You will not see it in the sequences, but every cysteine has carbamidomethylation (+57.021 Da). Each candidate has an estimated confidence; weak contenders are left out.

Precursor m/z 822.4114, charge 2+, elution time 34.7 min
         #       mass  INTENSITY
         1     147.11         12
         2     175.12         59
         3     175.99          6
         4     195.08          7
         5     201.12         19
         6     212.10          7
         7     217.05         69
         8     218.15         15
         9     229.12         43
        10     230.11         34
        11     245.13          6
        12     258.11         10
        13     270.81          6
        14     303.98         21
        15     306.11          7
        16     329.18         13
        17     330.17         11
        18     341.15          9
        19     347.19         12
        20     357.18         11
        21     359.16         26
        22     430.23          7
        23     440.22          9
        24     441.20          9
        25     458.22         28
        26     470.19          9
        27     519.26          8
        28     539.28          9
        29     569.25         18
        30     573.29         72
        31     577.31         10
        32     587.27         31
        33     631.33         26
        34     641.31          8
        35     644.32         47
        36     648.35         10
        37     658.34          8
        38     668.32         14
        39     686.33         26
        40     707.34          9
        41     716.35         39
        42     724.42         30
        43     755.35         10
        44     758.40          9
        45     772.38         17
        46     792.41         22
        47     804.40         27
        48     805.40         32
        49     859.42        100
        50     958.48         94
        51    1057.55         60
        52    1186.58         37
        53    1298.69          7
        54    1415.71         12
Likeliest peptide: VETQEVVSQAPEEAK
Est. probability: 0.99
Modifications: none
Elemental formula: C69H114N18O28
Backbone bonds with an ion: 12 of 14
Protein: Opioid growth factor receptor (OGFR, Q2HJD3)
Labelled peaks:
ion	m/z
y_1 +K	147.11
y_2 +A	218.15
y_3 +E	347.19
y_5 +PE	573.29
y_6 +A	644.32
y_7 +Q	772.38
y_8 +S	859.42
y_9 +V	958.48
y_10 +V	1057.55
y_11 +E	1186.58
y_13 +TQ	1415.71
b_2 +VE	229.12
b_3 +T	330.17
b_4 +Q	458.22
b_5 +E	587.27
b_6 +V	686.33
y_3-H2O	329.18
y_7-NH3	755.35
b_4-H2O	440.22
b_4-NH3	441.20
b_5-H2O	569.25
b_6-H2O	668.32
a_2	201.12
a_4	430.23
a_6	658.34
int(TQ-H2O)	212.10
int(TQ)	230.11
int(QE)	258.11
int(ETQ-H2O)	341.15
int(QEV)	357.18
int(ETQ)	359.16

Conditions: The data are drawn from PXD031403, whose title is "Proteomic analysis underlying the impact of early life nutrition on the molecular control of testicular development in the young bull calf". The sample is from Bos taurus. Recorded for this sample: material: testes parenchyma. Protease: trypsin. Spectra from Q Exactive, fragmentation method HCD.